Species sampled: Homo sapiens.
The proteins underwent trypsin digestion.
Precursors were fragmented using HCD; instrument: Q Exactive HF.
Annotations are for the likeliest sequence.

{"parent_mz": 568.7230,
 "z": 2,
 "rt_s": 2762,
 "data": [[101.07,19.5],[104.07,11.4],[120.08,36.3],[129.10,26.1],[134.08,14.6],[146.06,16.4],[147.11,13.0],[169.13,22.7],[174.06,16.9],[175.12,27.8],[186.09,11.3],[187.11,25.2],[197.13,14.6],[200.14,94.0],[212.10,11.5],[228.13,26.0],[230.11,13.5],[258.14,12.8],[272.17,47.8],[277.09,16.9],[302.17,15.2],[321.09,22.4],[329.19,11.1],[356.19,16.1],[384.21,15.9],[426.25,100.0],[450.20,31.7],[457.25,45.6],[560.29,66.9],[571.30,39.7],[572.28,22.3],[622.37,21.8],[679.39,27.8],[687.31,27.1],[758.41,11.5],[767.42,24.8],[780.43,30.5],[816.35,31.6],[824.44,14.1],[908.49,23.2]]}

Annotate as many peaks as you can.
{"y_2": 272.17, "y_4": 457.25, "y_7": 816.35, "y_1": 175.12, "y_6": 687.31, "b_2": 321.09, "y_5": 572.28, "immonium Q": 101.07, "b_1": 174.06, "a_1": 146.06}

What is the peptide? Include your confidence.
[+42.0106]-MM[+15.9949]EDDGQPR - fairly confident; alternatively [+42.0106]-M[+15.9949]MEDDGQPR - doubtful

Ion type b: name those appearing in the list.
b1 and b2.

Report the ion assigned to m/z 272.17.
Assignment for m/z 272.17: y_2, i.e. the last 2 residues (PR), charge 1+.